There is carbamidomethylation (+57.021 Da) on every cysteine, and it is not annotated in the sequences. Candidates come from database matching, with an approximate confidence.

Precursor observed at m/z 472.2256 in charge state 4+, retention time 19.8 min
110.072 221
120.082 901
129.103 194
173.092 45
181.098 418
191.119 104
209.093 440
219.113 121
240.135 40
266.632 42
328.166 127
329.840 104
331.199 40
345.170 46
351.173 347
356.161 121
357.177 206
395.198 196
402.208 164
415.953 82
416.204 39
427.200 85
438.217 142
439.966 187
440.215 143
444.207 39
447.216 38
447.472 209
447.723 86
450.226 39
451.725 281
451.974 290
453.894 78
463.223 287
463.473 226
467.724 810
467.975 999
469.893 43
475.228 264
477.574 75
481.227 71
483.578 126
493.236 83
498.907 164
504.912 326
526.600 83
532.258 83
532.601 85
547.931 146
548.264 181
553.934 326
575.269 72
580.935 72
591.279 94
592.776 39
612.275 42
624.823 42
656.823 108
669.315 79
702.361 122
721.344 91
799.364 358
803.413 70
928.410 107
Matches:
1. EPFAEKDEHTGIHTM[Oxidation]K (99%)
Mods: oxidation on M15 | Formula: C81H124N22O28S | Calculated monoisotopic mass: 1884.8676 Da | Precursor error: +3.0 ppm | Explained intensity: 61% | Bonds covered: 10 of 15 | Source protein: Protein FAM9A (FAM9A, Q8IZU1) | Residues: 104-119 | Protein's organism: Homo sapiens | Precursor neutral mass: 1884.873 Da
Fragment matches: prec-NH3++++ = 467.975; Imm-F = 120.082; prec-H2O++++ = 467.724; b(2)-H2O = 209.093; b(7)-H2O = 799.364; y(14)+++ = 553.934; y(13)+++ = 504.912; Imm-H = 110.072; y(9)+++ = 357.177; y(3) = 395.198; y(1)-H2O = 129.103; y(15)++++ = 439.966; y(7)++ = 402.208; y(15)++++ M+1 = 440.215; y(11)+++ = 438.217; y(6) = 702.361; int. FA = 219.113; b(3)-H2O = 356.161; y(11)++ = 656.823; b(8)-H2O = 928.410; int. FA-CO = 191.119; y(12)++ = 721.344; b(4)-H2O = 427.200; y(4) = 532.258; y(12)+++ = 481.227; y(7) = 803.413; y(11)-CH4SO++ = 624.823; b(11)-H2O++ = 612.275; y(4)++ = 266.632; y(3)-CH4SO = 331.199

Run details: Origin (species): Homo sapiens. Cleaved with trypsin. Fragmentation was done with HCD.